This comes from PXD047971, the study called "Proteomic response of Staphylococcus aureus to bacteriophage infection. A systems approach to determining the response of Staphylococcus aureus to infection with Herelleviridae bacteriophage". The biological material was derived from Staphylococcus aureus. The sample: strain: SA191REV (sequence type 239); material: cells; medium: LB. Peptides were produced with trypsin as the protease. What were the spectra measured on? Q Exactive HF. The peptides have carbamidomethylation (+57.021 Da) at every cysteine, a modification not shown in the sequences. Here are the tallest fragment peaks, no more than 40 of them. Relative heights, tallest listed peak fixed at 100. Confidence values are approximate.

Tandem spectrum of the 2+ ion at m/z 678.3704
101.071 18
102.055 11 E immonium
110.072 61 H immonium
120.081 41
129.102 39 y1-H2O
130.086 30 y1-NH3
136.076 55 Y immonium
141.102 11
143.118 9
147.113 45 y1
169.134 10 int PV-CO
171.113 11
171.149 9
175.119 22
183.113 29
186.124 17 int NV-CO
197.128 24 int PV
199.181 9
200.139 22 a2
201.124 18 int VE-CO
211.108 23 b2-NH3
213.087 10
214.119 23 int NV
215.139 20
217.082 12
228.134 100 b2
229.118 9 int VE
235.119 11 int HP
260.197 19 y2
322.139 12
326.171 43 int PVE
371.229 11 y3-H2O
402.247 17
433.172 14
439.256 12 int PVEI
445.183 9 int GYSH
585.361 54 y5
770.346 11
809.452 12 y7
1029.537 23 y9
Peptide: LNVGYSHPVEIK [99%]
Modified residues: none | Calculated mass: 1354.7245 Da | Share of listed intensity explained: 73% | From protein: Large ribosomal subunit protein uL6 (rplF, Q99S36) | Residues: 105-116 | Organism: Staphylococcus aureus | Precursor neutral mass: 1354.726 Da | Specificity: one end was not made by the enzyme | Order not fixed by the main ion series: L1-N2, G4-Y5, S6-H7, P8-E10